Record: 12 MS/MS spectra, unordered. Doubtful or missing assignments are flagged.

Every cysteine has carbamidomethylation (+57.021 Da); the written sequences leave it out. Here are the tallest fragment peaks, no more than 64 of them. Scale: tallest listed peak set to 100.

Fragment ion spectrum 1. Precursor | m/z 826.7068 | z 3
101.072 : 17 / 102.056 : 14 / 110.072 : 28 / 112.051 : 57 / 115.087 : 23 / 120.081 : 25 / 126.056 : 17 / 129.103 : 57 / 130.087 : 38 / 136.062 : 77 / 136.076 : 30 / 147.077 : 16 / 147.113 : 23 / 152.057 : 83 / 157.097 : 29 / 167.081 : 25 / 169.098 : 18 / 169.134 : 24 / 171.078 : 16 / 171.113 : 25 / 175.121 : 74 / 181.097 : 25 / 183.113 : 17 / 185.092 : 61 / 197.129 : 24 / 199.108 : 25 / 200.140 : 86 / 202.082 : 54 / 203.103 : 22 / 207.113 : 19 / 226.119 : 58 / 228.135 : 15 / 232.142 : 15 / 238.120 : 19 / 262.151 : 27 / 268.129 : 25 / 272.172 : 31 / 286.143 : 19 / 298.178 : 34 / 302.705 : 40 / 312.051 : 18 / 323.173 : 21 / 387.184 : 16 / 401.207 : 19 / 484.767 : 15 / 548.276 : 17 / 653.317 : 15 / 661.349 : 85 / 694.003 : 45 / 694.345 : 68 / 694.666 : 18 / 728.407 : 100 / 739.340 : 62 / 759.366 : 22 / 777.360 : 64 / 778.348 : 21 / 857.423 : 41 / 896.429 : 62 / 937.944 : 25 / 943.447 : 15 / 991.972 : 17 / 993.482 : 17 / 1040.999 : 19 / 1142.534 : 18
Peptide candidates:
1. TTTTTT(+79.97)PEEDTRAPSSEAYLAR 80%
Assignments: 661.349 y12^2 | 175.121 y1 | 896.429 y16^2 | 185.092 b2-H2O | 136.076 immonium Y | 937.944 y17-H3PO4^2 | 203.103 b2 | 286.143 b3-H2O | 387.184 b4-H2O | 102.056 immonium E

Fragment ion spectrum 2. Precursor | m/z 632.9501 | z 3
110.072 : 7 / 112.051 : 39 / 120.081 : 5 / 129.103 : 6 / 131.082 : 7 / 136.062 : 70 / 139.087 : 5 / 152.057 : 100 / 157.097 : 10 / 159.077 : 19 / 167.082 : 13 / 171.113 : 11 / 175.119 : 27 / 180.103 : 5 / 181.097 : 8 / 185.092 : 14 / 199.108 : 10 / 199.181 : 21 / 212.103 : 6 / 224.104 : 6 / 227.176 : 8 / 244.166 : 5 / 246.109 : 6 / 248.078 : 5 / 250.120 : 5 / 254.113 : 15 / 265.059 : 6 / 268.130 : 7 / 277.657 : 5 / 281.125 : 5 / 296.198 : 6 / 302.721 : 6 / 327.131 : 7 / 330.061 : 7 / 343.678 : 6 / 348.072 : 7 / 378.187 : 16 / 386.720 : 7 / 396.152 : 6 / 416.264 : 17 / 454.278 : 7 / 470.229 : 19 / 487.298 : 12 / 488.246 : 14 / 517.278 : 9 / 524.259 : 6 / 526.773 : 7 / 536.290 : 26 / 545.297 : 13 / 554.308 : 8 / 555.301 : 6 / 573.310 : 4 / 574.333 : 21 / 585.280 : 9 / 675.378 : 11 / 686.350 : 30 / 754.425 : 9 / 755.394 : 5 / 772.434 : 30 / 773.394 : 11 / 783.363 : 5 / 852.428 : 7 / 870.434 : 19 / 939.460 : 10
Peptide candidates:
1. TGSPTSTS(+79.97)PNDPTSAGAIR 60%
2. TGSPTST(+79.97)SPNDPTSAGAIR 10%
3. TGSPTS(+79.97)TSPNDPTSAGAIR 10%
4. TGSPT(+79.97)STSPNDPTSAGAIR 5%
Assignments (first sequence): 772.434 y8 | 175.119 y1 | 574.333 y6 | 870.434 y9-NH3 | 159.077 b2 | 416.264 y4 | 487.298 y5 | 675.378 y7 | 754.425 y8-H2O | 131.082 a2 | 327.131 int PND | 386.720 y8^2 | 246.109 b3

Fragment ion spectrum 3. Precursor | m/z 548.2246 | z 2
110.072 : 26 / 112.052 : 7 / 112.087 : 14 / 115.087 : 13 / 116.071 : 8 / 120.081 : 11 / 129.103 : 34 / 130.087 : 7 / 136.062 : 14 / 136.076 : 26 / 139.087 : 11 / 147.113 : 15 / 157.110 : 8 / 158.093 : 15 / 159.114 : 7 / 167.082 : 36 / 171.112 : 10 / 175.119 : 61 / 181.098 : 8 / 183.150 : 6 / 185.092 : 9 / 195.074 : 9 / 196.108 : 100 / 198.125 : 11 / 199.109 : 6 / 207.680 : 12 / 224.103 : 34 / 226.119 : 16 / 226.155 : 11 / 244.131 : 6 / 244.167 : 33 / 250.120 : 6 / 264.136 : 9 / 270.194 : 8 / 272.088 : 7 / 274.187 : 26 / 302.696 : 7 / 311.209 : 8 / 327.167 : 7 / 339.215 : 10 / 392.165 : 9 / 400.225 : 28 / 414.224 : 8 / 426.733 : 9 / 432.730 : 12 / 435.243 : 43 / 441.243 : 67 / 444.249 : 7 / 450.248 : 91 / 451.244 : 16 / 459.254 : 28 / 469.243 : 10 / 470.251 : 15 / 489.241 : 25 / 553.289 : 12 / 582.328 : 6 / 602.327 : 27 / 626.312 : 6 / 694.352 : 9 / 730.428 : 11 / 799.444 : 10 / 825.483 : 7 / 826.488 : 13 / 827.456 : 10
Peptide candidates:
1. RLS(+79.97)MSS(+79.97)VR 55%
2. RLS(+79.97)MS(+79.97)SVR 30%
3. RLSMS(+79.97)S(+79.97)VR 5%
Assignments (first sequence): 175.119 y1 | 274.187 y2 | 158.093 y1-NH3 | 470.251 b4-H3PO4 | 112.087 immonium R-NH3 | 339.215 b3-H3PO4 | 270.194 b2 | 157.110 y1-H2O

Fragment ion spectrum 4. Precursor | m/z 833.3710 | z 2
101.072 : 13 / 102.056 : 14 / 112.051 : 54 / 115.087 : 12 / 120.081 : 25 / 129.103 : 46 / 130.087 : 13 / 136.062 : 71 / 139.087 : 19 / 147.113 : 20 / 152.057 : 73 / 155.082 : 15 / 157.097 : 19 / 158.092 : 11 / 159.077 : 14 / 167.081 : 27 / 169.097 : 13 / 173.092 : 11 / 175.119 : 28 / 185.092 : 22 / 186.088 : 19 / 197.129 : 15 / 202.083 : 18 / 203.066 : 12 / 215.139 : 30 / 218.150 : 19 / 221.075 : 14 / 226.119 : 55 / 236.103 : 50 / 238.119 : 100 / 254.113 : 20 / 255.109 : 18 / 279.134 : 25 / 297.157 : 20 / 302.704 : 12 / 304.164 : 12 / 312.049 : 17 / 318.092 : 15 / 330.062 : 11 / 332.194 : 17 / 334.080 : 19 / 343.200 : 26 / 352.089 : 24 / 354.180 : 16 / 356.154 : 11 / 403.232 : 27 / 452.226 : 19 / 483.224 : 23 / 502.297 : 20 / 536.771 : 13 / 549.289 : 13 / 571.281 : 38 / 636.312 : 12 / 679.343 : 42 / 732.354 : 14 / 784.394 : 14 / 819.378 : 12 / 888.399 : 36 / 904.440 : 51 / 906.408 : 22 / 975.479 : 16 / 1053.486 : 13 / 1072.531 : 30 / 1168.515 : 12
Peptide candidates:
1. ELPSS(+79.97)PAATDDVANAK 85%
2. ELPS(+79.97)SPAATDDVANAK 15%
Modifications: phosphorylation on S5; Formula: C66H109N18O30P; Precursor mass error: -1.2 ppm; Bonds covered: 9 of 15; Residues whose order the peaks leave open: E1-S5, A8-T9
Assignments (first sequence): 904.440 y9 | 129.103 y1-H2O | 571.281 y12-H3PO4^2 | 215.139 a2 | 1072.531 y11 | 403.232 y4 | 352.089 int PSS(+79.97) | 147.113 y1 | 502.297 y5 | 334.080 int PSS(+79.97)-H2O | 218.150 y2 | 332.194 y3 | 975.479 y10 | 732.354 y7 | 102.056 a1 | 784.394 parent-H3PO4^2 | 130.087 y1-NH3 | 536.771 y11^2

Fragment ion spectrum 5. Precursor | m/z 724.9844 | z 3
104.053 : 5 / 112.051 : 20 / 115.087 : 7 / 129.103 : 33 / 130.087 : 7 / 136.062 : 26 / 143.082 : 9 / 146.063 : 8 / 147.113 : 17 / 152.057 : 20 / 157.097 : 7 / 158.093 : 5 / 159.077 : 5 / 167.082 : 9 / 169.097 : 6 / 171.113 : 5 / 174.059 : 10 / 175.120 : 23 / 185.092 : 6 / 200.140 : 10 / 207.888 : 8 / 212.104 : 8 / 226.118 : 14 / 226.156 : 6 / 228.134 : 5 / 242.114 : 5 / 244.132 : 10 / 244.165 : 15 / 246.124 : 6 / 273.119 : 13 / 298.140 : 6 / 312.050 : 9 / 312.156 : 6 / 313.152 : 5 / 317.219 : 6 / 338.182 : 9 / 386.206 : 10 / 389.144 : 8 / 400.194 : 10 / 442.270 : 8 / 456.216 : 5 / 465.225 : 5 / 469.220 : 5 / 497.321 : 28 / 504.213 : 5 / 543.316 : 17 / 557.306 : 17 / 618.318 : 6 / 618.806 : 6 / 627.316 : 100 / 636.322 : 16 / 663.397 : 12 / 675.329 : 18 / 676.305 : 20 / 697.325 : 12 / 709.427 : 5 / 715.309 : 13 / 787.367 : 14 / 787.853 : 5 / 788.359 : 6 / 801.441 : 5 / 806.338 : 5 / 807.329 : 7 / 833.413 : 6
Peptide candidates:
1. (+42.01)-MDKSPNITASASS(+79.97)PS(+79.97)PPKR 65%
2. (+42.01)-MDKSPNITASAS(+79.97)SPS(+79.97)PPKR 10%
3. (+42.01)-MDKSPNITAS(+79.97)ASSPS(+79.97)PPKR 5%
Assignments (first sequence): 497.321 y4 | 175.120 y1 | 715.309 b6 | 663.397 y6-H3PO4 | 174.059 b1 | 146.063 a1 | 456.216 b8-H2O^2 | 465.225 b8^2 | 104.053 immonium M | 504.213 b4 | 158.093 y1-NH3

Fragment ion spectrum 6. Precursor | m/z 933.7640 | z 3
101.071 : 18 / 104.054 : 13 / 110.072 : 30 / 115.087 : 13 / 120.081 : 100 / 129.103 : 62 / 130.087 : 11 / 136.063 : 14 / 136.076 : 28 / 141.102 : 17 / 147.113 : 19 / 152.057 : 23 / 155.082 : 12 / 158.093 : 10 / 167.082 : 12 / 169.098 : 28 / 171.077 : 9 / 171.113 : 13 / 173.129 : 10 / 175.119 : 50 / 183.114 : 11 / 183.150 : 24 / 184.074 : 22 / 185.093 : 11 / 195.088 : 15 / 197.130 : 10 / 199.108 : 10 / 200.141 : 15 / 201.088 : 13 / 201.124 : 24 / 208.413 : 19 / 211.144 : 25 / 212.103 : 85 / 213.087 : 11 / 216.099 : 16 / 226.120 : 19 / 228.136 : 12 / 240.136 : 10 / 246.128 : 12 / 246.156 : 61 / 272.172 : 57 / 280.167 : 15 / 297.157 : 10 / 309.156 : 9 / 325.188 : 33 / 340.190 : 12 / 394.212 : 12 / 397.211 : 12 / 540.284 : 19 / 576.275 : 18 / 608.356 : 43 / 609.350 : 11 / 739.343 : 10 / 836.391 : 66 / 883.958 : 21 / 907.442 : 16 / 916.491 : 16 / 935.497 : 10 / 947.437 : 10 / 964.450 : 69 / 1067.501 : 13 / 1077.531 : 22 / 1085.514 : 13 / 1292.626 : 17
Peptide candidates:
1. GHSKSMSTSS(+79.97)IPNISQLGAPYGASDAR 20%
2. GHSKS(+79.97)MSTSSIPNISQLGAPYGASDAR 15%
3. GHS(+79.97)KSMSTSSIPNISQLGAPYGASDAR 15%
4. GHSKSMS(+79.97)TSSIPNISQLGAPYGASDAR 15%
Assignments (first sequence): 964.450 y10 | 836.391 y8 | 246.156 y2 | 175.119 y1 | 325.188 int IPN | 110.072 immonium H | 136.076 immonium Y | 1077.531 y11 | 226.120 int GAP | 101.071 immonium Q | 576.275 y6 | 1292.626 y13 | 216.099 y4-NH3^2 | 195.088 b2 | 104.054 immonium M | 1085.514 b11-H3PO4 | 739.343 y7 | 158.093 y1-NH3

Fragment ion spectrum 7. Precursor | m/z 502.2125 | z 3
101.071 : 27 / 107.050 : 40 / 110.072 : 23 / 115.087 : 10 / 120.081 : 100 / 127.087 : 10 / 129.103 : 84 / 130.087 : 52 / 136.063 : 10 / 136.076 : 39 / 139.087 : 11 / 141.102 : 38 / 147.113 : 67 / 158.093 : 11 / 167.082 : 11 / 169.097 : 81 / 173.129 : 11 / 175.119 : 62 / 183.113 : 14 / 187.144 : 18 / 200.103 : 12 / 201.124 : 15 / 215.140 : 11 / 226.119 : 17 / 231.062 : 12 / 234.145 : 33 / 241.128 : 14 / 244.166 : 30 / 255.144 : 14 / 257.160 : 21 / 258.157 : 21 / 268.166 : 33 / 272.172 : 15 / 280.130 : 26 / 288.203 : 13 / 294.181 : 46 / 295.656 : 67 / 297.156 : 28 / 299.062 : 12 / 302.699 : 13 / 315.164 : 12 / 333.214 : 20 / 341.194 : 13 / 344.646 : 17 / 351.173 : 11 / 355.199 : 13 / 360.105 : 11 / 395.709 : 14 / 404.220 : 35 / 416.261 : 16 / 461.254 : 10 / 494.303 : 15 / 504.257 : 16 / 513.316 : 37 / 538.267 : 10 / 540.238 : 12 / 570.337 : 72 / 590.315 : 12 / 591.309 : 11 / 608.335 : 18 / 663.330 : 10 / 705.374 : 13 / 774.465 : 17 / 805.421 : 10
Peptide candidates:
1. TRT(+79.97)YS(+79.97)QNSLFK 95%
Modifications: phosphorylation on T3 and phosphorylation on S5; Formula: C59H95N17O25P2; Precursor mass error: -0.2 ppm; Bonds covered: 5 of 10; Residues whose order the peaks leave open: T1-R2, T3-Q6, S8-L9
Assignments: 120.081 immonium F | 129.103 y1-H2O | 147.113 y1 | 130.087 y1-NH3 | 294.181 y2 | 136.076 immonium Y | 297.156 int NSL-H2O | 101.071 immonium Q | 258.157 b2 | 608.335 y5 | 504.257 b4-H3PO4 | 494.303 y4 | 241.128 b2-NH3 | 341.194 b3-H3PO4 | 315.164 int NSL | 591.309 y5-NH3 | 805.421 y7-H3PO4

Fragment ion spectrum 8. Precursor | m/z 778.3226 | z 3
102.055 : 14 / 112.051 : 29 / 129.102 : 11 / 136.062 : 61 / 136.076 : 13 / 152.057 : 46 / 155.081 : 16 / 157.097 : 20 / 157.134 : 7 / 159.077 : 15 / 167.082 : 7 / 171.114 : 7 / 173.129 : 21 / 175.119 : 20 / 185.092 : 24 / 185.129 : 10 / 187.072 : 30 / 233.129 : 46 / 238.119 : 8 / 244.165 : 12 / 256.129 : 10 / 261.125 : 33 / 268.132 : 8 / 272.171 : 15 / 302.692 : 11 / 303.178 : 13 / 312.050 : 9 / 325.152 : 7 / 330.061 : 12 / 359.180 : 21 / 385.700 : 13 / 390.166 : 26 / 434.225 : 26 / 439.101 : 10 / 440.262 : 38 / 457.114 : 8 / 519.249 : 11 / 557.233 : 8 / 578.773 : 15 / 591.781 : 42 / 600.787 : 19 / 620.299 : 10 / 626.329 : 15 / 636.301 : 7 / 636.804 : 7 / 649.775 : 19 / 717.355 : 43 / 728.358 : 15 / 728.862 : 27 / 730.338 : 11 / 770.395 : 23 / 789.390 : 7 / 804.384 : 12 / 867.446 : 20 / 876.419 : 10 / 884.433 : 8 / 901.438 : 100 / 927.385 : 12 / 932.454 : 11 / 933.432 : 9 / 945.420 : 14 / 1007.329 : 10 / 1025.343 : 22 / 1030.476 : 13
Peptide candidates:
1. ERSSDETAS(+79.97)PYEPSPTSEQR 35%
2. ERSS(+79.97)DETASPYEPSPTSEQR 20%
3. ERS(+79.97)SDETASPYEPSPTSEQR 15%
4. ERSSDET(+79.97)ASPYEPSPTSEQR 10%
Assignments (first sequence): 901.438 y8 | 717.355 y6 | 390.166 int PYE | 359.180 y6^2 | 175.119 y1 | 102.055 a1 | 136.076 immonium Y | 303.178 y2 | 1030.476 y9 | 804.384 y7 | 519.249 y4 | 620.299 y5 | 557.233 b5-H2O

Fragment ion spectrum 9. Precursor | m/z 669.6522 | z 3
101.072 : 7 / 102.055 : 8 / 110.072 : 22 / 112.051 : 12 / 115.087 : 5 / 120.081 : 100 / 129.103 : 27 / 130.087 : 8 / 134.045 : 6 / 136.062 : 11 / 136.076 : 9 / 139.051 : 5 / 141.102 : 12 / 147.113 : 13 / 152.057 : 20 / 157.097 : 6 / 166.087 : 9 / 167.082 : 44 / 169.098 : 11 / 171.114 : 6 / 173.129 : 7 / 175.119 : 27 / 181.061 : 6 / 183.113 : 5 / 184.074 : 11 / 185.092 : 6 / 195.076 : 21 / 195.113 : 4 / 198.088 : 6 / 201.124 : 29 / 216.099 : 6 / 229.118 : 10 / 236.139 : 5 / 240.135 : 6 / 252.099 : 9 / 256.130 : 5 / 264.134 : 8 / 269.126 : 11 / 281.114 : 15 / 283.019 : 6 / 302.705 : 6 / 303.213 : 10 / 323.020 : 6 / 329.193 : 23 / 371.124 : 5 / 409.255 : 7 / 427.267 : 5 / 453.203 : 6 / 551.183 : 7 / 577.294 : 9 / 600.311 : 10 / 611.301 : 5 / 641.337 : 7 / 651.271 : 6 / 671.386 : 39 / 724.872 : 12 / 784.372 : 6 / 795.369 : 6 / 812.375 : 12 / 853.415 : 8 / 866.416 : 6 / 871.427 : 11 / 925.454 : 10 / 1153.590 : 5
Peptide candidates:
1. LCSHLSNILPS(+79.97)TSSTPGR 25%
2. LCSHLSNILPSTSST(+79.97)PGR 20%
3. LCSHLSNILPSTS(+79.97)STPGR 15%
4. LCSHLSNILPST(+79.97)SSTPGR 15%
Assignments (first sequence): 175.119 y1 | 329.193 y3 | 110.072 immonium H | 812.375 b7 | 871.427 y9-H3PO4 | 925.454 b8 | 784.372 a7 | 611.301 b5

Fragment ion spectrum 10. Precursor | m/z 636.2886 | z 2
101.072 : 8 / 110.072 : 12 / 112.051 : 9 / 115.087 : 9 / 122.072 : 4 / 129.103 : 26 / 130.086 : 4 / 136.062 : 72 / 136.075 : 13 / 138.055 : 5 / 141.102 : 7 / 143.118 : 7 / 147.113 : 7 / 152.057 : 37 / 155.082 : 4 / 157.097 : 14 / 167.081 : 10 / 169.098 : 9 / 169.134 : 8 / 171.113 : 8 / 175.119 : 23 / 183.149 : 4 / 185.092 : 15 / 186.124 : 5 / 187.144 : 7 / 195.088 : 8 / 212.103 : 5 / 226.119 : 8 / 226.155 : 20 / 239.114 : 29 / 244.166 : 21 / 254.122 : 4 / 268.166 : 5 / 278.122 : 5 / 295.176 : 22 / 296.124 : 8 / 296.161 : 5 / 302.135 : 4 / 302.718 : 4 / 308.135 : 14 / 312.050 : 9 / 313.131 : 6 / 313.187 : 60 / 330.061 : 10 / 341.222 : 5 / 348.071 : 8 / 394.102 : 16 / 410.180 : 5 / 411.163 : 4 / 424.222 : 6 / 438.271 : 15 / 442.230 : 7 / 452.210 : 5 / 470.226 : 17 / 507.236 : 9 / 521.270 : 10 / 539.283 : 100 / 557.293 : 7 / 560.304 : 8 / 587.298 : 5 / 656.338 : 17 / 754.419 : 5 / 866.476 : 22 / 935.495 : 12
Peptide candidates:
1. THS(+79.97)PIPATPDR 90%
Modifications: phosphorylation on S3; Formula: C51H83N16O20P; Precursor mass error: -6.3 ppm; Bonds covered: 4 of 10; Residues whose order the peaks leave open: T1-H2, P4-I5, P6-D10
Assignments: 239.114 b2 | 175.119 y1 | 866.476 y8 | 656.338 y6 | 308.135 b3-H3PO4 | 110.072 immonium H | 935.495 y9-H3PO4 | 587.298 parent-H3PO4^2

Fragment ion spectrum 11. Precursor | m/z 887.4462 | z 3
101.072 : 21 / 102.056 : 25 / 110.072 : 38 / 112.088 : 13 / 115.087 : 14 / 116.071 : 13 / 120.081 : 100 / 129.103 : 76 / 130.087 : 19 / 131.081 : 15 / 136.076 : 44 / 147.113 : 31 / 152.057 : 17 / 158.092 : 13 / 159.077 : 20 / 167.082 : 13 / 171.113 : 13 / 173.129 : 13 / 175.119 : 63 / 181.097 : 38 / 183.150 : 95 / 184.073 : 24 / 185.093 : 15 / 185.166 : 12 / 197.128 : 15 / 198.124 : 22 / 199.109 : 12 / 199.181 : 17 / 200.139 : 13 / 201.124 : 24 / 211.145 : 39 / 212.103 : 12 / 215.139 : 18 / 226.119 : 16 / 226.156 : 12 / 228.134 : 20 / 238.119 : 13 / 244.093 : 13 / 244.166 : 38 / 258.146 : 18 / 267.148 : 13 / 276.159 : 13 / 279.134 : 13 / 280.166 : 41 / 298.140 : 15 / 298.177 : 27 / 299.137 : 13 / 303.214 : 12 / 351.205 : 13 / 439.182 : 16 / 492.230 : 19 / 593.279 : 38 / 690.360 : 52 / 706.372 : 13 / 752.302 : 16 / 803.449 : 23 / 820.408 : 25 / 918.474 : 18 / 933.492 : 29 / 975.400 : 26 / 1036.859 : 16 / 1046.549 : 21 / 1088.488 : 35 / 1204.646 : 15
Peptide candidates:
1. TGNTKNDEDIPISAGTILNITTDEK 90%
Modifications: none; Formula: C111H186N30O45; Precursor mass error: -0.8 ppm; Bonds covered: 10 of 24; Residues whose order the peaks leave open: T1-G2, N3-D9, P11-A14, G15-I17, N19-I20, T22-D23
Assignments: 129.103 y1-H2O | 280.166 int PIS-H2O | 593.279 y5 | 1088.488 b10 | 147.113 y1 | 933.492 y8 | 298.177 int PIS | 975.400 b9 | 102.056 immonium E | 820.408 y7 | 159.077 b2 | 130.087 y1-NH3 | 492.230 y4 | 258.146 y2-H2O | 1204.646 y11 | 131.081 a2 | 276.159 y2

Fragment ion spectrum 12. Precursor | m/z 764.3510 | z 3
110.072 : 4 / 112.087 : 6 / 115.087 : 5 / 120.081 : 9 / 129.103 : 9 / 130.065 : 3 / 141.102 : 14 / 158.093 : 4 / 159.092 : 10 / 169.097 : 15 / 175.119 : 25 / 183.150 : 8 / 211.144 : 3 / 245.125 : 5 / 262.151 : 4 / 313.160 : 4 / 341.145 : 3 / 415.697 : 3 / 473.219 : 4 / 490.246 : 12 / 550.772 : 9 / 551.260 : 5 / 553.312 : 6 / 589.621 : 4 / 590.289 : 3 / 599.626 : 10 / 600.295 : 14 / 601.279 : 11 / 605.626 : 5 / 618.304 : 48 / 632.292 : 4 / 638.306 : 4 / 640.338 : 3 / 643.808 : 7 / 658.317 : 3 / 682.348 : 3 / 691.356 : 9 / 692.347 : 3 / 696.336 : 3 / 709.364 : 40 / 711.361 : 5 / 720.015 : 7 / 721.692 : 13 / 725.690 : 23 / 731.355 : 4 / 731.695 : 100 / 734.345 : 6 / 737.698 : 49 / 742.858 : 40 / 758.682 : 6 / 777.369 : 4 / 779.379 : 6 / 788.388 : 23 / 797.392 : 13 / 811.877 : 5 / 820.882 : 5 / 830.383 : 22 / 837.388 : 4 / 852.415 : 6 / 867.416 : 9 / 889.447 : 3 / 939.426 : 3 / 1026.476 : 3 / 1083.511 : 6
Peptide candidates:
1. APIDRSS(+79.97)PTWGGRPDQPMSR 99%
Modifications: phosphorylation on S7; Formula: C93H148N31O33PS; Precursor mass error: -0.1 ppm; Bonds covered: 11 of 19; Residues whose order the peaks leave open: A1-P2, I3-R5, P8-T9, G11-R13, P14-D15, P17-M18
Assignments: 731.695 parent-H3PO4^3 | 618.304 y5 | 742.858 y13^2 | 709.364 b7-H3PO4 | 175.119 y1 | 788.388 b15-H3PO4^2 | 830.383 y7 | 169.097 b2 | 141.102 a2 | 600.295 y5-H2O | 490.246 y4 | 601.279 y5-NH3 | 159.092 immonium W | 550.772 y10^2 | 183.150 int PI-CO | 643.808 y11^2 | 758.682 parent-NH3^3 | 1083.511 y10-NH3 | 553.312 b5 | 112.087 immonium R-NH3 | 852.415 b16-H3PO4^2 | 734.345 y13-NH3^2 | 245.125 y2-NH3 | 820.882 y15-H3PO4^2 | 158.093 y1-NH3 | 777.369 y14-H3PO4^2 | 473.219 y4-NH3 | 262.151 y2 | 640.338 b6 | 211.144 int PI | 682.348 b13-H3PO4^2 | 415.697 y7^2 | 341.145 int PDQ | 1026.476 y9-NH3

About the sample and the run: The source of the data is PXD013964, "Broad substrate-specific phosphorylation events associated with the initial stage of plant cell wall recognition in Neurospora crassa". The sample is from Neurospora crassa. The proteins were cleaved with trypsin. The mass spectrometer used for acquisition was Q Exactive.